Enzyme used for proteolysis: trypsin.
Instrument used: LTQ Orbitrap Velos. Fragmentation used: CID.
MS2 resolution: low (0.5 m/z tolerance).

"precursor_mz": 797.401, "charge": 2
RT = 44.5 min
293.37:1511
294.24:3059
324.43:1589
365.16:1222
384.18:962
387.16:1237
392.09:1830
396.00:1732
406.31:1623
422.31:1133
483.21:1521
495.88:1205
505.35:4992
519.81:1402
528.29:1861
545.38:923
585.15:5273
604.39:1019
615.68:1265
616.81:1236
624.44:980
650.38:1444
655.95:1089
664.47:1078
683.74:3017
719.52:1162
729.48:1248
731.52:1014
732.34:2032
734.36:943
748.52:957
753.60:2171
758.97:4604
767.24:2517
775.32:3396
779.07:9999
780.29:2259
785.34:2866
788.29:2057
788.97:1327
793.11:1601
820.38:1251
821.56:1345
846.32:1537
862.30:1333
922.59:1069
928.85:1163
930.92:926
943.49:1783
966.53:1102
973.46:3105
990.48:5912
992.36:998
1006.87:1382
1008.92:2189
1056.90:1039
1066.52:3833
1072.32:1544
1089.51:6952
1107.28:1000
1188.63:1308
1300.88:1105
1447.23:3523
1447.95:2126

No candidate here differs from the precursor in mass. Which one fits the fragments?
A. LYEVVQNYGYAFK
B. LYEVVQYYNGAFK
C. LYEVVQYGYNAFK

Best fit: A

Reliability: 99%
Fragment assignments: y_9 = 1089.51, y_8 = 990.48, y_5 = 585.15, b_4 = 505.35, b_9 = 1066.52, y_8-NH3 = 973.46, y_2 = 294.24, precursor-H2O^2 = 788.29, b_6 = 732.34, y_4 = 528.29, b_3 = 406.31, b_7 = 846.32, y_7 = 862.30, y_10 = 1188.63, y_3 = 365.16, y_8^2 = 495.88, b_5 = 604.39, y_6 = 748.52, y_9^2 = 545.38